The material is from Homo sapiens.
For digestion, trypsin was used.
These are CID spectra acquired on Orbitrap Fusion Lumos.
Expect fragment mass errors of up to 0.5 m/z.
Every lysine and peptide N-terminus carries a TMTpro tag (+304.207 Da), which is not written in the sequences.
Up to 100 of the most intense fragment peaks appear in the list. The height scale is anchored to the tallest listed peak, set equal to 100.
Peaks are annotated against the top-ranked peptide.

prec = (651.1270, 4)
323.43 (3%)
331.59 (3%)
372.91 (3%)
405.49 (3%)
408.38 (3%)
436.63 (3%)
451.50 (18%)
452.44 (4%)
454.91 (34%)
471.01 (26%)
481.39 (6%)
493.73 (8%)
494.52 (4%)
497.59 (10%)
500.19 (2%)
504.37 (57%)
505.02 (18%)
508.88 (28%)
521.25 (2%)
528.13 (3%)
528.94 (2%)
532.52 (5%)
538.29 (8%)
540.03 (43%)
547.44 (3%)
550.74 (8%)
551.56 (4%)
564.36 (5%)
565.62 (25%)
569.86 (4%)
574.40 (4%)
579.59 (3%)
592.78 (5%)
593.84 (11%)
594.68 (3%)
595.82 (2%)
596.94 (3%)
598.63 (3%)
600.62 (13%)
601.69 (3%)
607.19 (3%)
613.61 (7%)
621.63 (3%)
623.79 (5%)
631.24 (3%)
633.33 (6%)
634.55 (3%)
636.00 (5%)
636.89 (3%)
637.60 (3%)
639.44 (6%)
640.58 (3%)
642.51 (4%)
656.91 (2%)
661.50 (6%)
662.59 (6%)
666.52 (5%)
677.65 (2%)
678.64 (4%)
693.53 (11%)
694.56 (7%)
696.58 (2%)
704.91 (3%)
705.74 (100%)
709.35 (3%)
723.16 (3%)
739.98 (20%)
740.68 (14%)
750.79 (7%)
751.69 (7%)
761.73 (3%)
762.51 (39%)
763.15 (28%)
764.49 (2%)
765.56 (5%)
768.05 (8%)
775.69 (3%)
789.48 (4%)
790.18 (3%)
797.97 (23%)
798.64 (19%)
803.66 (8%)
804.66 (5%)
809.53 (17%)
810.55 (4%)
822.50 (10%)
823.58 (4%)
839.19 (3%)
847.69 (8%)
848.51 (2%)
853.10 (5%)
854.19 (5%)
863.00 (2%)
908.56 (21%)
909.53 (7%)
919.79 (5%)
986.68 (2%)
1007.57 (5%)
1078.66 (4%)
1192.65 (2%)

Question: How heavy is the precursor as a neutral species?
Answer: Neutral mass = 4 × (m/z − 1.00728) = 2600.479 Da.

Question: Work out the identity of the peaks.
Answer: 451.50 (y1) | 986.68 (y6) | 600.62 (y8 2+) | 705.74 (y10 2+) | 471.01 (y10 3+) | 762.51 (y11 2+) | 508.88 (y11 3+) | 797.97 (y12 2+) | 847.69 (y13 2+) | 565.62 (y13 3+) | 547.44 (b2) | 809.53 (b4) | 908.56 (b5) | 454.91 (b5 2+) | 1007.57 (b6) | 504.37 (b6 2+) | 1078.66 (b7) | 540.03 (b7 2+) | 1192.65 (b8) | 740.68 (y4-H2O) | 666.52 (a3) | 452.44 (y1 isotope) | 810.55 (b4 isotope) | 909.53 (b5 isotope)

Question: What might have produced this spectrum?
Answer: ELFDVVANPLVNDLIHGK
P(correct): 99%
Competing matches: n/a

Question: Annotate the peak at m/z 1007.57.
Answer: Ion: b6. m/z: 1007.57. Corresponds to the first 6 residues (ELFDVV), charge 1+.

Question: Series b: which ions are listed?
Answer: b2, b4, b5, b6, b7 and b8.

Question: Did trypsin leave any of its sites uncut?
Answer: No missed sites.